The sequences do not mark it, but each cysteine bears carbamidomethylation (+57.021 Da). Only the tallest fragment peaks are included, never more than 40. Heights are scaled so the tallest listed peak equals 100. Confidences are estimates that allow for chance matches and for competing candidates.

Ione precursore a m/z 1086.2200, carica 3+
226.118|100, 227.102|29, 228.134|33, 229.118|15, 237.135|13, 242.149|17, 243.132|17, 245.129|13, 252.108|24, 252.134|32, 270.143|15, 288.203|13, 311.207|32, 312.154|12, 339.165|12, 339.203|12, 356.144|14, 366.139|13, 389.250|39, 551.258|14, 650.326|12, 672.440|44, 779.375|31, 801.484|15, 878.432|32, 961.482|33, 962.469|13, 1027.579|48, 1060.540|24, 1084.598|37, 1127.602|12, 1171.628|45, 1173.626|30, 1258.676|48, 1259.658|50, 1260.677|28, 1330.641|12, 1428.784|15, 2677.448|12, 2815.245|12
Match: ALLESYFHVLN[Deamidated]ADWPAGLSSGPEEALVTLR
How sure: 0.85
Next best: anything else - 0.15
Molecular formula: C149H226N36O46
Error: -2.2 ppm
Matched intensity: 52%
Source protein: Neurobeachin-like protein 2 (NBEAL2, Q6ZNJ1)
Protein's organism: Homo sapiens
Precursor neutral mass: 3255.638 Da
Residues whose order the peaks leave open: A1-H8, N11-A16, G17-L18, P22-E23, A25-V27, L29-R30
Ion assignments:
226.118|100 int(PAG), 227.102|29 ?, 228.134|33 ?, 229.118|15 ?, 237.135|13 ?, 242.149|17 int(AGL), 243.132|17 ?, 245.129|13 ?, 252.108|24 ?, 252.134|32 ?, 270.143|15 ?, 288.203|13 y2, 311.207|32 ?, 312.154|12 ?, 339.165|12 ?, 339.203|12 int(PAGL), 356.144|14 int(PEE), 366.139|13 ?, 389.250|39 y3, 551.258|14 ?, 650.326|12 ?, 672.440|44 y6, 779.375|31 ?, 801.484|15 y7, 878.432|32 ?, 961.482|33 b8, 962.469|13 ?, 1027.579|48 y9, 1060.540|24 b9, 1084.598|37 y10, 1127.602|12 ?, 1171.628|45 y11, 1173.626|30 b10, 1258.676|48 y12, 1259.658|50 ?, 1260.677|28 ?, 1330.641|12 ?, 1428.784|15 y14, 2677.448|12 ?, 2815.245|12 ?

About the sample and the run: The analysed material came from Homo sapiens. Conditions of this sample: material: urinary exosomes. The digestion used trypsin. The technique used to fragment the peptides was HCD.